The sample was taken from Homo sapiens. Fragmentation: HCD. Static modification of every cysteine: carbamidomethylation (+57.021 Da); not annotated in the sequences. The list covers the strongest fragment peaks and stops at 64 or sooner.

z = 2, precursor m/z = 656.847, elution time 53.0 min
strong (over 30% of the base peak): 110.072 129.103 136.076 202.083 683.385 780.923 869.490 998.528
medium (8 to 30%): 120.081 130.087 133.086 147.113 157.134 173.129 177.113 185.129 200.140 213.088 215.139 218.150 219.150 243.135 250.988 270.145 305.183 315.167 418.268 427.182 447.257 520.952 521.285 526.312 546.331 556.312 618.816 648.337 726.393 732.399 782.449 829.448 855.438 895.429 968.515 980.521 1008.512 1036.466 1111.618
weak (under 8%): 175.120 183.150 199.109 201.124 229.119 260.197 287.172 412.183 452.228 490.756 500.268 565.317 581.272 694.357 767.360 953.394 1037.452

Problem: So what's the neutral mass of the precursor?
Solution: Neutral mass: 1311.679 Da; formula: (m/z − 1.00728) × 2.

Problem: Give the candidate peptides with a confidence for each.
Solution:
#1 SNIESVHQISAK [confident, 99%]

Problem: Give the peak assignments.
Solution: {"y1+": 147.113, "y2+": 218.150, "y3+": 305.183, "y4+": 418.268, "y5+": 546.331, "y6+": 683.385, "y7+": 782.449, "y8+": 869.490, "y9+": 998.528, "y10+": 1111.618, "y10++": 556.312, "b2+": 202.083, "b3+": 315.167, "b7+": 767.360, "b8+": 895.429, "b9+": 1008.512, "y1-H2O+": 129.103, "y1-NH3+": 130.087, "y2-H2O+": 200.140, "y2-NH3+": 201.124, "y9-H2O+": 980.521, "y9-H2O++": 490.756, "b4-NH3+": 427.182, "a3+": 287.172, "precursor-NH3++": 648.337, "IE-CO internal": 215.139, "IE internal": 243.135, "SVHQ internal": 452.228, "imm. H": 110.072}

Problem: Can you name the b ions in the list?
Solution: b2, b3, b7, b8 and b9.

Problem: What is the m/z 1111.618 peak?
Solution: m/z 1111.618 is y10+: the last 10 residues (IESVHQISAK), charge 1+.

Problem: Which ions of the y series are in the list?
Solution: y1, y2, y3, y4, y5, y6, y7, y8, y9 and y10.